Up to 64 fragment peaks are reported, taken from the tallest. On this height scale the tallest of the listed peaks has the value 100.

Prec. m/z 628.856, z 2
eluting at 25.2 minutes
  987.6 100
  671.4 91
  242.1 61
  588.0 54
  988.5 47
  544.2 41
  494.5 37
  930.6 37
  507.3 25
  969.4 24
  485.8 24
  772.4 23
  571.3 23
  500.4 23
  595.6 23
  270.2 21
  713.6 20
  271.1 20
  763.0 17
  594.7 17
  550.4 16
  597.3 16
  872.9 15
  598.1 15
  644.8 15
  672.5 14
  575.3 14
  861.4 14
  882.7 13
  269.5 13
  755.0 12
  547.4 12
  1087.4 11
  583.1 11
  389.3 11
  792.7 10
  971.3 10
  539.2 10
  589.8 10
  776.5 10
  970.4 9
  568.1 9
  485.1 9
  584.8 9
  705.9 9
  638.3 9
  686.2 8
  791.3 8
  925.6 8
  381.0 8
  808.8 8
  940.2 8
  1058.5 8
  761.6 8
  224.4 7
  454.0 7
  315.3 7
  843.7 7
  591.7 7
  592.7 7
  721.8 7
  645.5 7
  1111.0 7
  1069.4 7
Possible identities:
1. [+57.0215]-LVGGTTPGKGGQK	75%
Observed mass: 1255.697 Da
Annotation: a2 (242.1); b2 (270.2); y3-NH3 (315.3); y4 (389.3); y11++ (494.5); y12++ (544.2); y7 (671.4); y7 13C (672.5); y8 (772.4); b10 (925.6); y10 (930.6); y11 (987.6); y11 13C (988.5)

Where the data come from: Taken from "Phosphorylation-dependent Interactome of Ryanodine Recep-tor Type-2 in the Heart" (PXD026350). The sample derives from Mus musculus. Conditions of this sample: material: heart ventricle lysate. Digestion was done with trypsin. Acquisition: CID on LTQ Orbitrap Discovery. Low-resolution MS/MS; allow 0.5 m/z on fragment masses.